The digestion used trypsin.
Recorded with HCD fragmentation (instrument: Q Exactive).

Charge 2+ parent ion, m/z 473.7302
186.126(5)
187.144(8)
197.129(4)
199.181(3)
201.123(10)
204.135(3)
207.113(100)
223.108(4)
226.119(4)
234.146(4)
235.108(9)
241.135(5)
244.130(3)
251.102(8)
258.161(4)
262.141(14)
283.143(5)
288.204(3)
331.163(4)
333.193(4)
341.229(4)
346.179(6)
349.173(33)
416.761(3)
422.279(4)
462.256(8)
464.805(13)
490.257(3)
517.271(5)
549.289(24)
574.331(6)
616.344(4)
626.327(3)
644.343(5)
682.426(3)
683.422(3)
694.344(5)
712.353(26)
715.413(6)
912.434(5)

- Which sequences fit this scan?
  SFYSLSDK
Confidence in the match: 99%

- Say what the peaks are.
  * 207.113 = a2
* 349.173 = y3
* 712.353 = y6
* 549.289 = y5
* 262.141 = y2
* 201.123 = int SL
* 235.108 = b2
* 462.256 = y4
* 251.102 = int YS
* 694.344 = y6-H2O
* 223.108 = int YS-CO
* 331.163 = y3-H2O
* 244.130 = y2-H2O

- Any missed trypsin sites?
  Zero.